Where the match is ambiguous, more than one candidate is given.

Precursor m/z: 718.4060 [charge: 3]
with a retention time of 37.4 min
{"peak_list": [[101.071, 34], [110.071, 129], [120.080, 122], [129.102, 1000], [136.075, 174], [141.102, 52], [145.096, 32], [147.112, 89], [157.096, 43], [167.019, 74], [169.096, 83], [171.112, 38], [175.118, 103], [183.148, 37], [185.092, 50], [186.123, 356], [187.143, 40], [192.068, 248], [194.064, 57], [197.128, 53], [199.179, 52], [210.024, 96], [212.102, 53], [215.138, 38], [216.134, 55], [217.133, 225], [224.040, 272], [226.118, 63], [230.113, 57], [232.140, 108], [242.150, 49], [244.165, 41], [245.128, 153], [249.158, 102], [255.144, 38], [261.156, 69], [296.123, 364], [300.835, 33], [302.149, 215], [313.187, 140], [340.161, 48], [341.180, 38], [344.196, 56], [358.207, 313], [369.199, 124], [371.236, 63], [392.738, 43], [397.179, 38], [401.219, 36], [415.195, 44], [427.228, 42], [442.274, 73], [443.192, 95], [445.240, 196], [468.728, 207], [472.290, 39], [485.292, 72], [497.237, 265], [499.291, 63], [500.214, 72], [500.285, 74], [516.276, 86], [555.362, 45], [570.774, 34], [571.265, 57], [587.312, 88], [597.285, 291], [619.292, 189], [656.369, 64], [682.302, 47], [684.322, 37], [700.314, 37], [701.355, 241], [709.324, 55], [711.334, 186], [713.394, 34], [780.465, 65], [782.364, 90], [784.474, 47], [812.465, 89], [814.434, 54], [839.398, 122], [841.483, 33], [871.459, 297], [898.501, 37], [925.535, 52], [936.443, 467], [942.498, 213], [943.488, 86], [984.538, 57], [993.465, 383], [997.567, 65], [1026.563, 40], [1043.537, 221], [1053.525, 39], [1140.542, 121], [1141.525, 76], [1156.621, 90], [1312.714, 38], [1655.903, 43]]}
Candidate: GKPSKPFVGVLTAGINAASPNK
Confidence: 0.99
Not ruled out: -
Error: -2.0 ppm
Intensity explained: 40%
Backbone bonds with an ion: 16 of 21
Interpreted peaks:
147.112	y1
261.156	y2
358.207	y3
445.240	y4
516.276	y5
587.312	y6
701.355	y7
814.434	y8
871.459	y9
942.498	y10
1043.537	y11
1156.621	y12
1312.714	y14
1655.903	y17
984.538	y20(2+)
186.123	b2
841.483	b8
898.501	b9
997.567	b10
499.291	b10(2+)
129.102	y1-18
341.180	y3-17
427.228	y4-18
684.322	y7-17
169.096	b2-17
212.102	internal-TAG-18
230.113	internal-TAG
242.150	internal-AGI
313.187	internal-KPS
344.196	internal-PFV
401.219	internal-PFVG
472.290	internal-KPFV
500.285	internal-PFVGV
656.369	internal-PSKPFV
120.080	imm F

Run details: Proteins were subjected to digestion with trypsin. These spectra were measured on Q Exactive HF.